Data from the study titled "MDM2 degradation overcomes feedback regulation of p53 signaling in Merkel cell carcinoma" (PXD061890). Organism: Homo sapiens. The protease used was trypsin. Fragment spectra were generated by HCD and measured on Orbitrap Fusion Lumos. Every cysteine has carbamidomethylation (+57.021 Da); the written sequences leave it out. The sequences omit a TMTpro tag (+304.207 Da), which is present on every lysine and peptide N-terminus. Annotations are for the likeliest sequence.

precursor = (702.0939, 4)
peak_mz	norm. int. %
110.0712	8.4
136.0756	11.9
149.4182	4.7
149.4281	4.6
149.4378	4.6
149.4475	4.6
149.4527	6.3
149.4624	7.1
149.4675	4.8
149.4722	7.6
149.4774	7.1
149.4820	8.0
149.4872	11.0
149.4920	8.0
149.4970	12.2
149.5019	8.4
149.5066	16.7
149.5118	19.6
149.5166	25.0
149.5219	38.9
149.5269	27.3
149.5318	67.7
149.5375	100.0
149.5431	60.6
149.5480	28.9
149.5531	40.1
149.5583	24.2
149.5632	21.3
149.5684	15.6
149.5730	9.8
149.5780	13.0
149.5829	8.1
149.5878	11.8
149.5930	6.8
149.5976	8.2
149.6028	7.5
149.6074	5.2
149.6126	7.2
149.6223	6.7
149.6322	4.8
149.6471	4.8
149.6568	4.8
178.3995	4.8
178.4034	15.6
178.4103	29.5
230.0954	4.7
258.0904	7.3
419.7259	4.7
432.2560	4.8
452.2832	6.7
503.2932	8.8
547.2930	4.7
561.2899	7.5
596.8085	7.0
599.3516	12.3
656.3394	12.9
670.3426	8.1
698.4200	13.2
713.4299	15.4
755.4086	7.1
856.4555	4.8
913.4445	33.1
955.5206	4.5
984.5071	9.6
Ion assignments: 432.2560 = y(4); 503.2932 = y(5) +A; 713.4299 = y(7) +PI; 670.3426 = y(13)^2; 452.2832 = b(1) +F; 599.3516 = b(2) +F; 698.4200 = b(3) +V; 136.0756 = imm(Y)
Assignment: FFVTSCYPCPGPNM(+15.99)NPIALGSR (prob. 0.90)
PTMs: oxidation on M14
Elemental formula: C118[13C]7H190N30[15N]2O35S3
Calculated monoisotopic mass: 2804.3409 Da
Precursor mass error: +2.0 ppm
Intensity explained: 9%
Cleavages seen: 7 of 21
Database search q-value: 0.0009
Source protein: BCAS3 microtubule associated cell migration factor (BCAS3, Q9H6U6)
Protein's organism: Homo sapiens
Order not shown by the fragments: T4-C9, P10-N15, P16-I17, L19-R22